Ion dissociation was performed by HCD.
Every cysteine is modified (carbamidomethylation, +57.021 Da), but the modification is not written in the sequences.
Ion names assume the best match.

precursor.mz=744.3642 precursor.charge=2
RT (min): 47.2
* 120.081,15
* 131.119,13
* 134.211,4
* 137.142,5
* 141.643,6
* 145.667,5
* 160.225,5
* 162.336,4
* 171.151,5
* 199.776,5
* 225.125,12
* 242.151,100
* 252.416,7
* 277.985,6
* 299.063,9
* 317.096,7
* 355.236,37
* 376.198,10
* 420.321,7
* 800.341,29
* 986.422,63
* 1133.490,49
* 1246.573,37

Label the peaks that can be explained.
imm. F at 120.081, b2-NH3 at 225.125, b2 at 242.151, b3 at 355.236, y3 at 376.198, y6 at 800.341, y7 at 986.422, y8 at 1133.490, y9 at 1246.573

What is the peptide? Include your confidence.
LQLFWNM[Oxidation]YNSR
Probability correct: 0.99